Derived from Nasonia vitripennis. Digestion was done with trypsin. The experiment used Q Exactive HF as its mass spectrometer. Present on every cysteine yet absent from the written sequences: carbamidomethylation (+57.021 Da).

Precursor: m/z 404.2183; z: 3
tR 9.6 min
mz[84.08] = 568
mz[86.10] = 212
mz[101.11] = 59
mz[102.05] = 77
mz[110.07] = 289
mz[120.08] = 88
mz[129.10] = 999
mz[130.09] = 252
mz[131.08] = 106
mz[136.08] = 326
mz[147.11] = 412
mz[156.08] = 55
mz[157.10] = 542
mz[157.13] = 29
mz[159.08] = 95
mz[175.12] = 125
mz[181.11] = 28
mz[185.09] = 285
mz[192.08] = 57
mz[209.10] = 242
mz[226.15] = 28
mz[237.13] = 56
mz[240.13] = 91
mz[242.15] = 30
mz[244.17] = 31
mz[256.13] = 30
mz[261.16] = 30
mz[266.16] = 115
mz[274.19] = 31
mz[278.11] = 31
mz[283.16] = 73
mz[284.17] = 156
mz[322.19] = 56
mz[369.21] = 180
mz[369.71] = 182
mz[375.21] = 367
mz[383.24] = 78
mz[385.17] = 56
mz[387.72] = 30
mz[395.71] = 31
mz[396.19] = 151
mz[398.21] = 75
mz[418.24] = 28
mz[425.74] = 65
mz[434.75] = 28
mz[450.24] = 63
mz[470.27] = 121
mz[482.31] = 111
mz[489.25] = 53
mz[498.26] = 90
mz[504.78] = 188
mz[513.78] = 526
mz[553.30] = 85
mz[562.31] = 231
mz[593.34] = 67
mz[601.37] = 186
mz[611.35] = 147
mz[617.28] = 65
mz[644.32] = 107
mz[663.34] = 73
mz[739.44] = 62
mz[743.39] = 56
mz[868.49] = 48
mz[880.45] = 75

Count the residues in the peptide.
It contains 11 residues.

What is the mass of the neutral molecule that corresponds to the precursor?
1209.633 Da = 3 × (m/z − 1.00728).

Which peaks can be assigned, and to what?
147.11 -> y1; 284.17 -> y2; 383.24 -> y3; 482.31 -> y4; 611.35 -> y5; 739.44 -> y6; 868.49 -> y7; 434.75 -> y7²⁺; 470.27 -> y8²⁺; 513.78 -> y9²⁺; 562.31 -> y10²⁺; 375.21 -> y10³⁺; 185.09 -> b2; 129.10 -> y1-H2O; 130.09 -> y1-NH3; 266.16 -> y2-H2O; 593.34 -> y5-H2O; 425.74 -> y7-H2O²⁺; 504.78 -> y9-H2O²⁺; 553.30 -> y10-H2O²⁺; 157.10 -> a2; 398.21 -> precursor-H2O³⁺; 131.08 -> int SA-CO; 159.08 -> int SA; 237.13 -> int VH; 256.13 -> int PSA; 385.17 -> int PSAE; 84.08 -> imm. K-NH3; 101.11 -> imm. K; 102.05 -> imm. E; 110.07 -> imm. H

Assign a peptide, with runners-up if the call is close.
1) SPSAEKEVVHK - 0.99